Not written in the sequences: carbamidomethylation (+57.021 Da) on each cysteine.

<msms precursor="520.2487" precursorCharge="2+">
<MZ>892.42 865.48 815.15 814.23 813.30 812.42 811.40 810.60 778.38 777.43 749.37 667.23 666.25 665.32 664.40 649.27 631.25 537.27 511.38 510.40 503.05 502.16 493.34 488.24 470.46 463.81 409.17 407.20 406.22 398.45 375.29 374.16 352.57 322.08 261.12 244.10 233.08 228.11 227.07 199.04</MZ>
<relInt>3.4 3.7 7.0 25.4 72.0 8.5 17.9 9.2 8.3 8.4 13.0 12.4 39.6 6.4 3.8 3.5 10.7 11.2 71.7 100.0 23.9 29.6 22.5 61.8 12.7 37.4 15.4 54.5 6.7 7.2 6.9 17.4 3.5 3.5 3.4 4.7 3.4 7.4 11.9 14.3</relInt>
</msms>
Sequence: IIM[+15.9949]EQSM[+15.9949]R 99%
Formula: C41H74N12O15S2
Calculated mass: 1038.4838 Da
Intensity explained: 42%
Cleavages seen: 7 of 7
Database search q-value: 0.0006
Taxon: Homo sapiens
Neutral mass: 1038.483 Da
Order not fixed by the main ion series: none
Explained peaks:
y6	813.30
y6^2	407.20
y5	666.25
y7^2	463.81
y6 M+1	814.23
b3	374.16
y3	409.17
a2	199.04
y5 M+1	667.23
b2	227.07
y4	537.27
b5	631.25
b7	865.48
y2	322.08
y5-NH3	649.27

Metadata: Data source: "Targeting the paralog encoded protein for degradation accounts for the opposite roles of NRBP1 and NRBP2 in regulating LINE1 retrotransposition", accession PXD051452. This sample is of Homo sapiens origin. For digestion, trypsin was used. The fragment scans are low resolution (about ±0.5 m/z).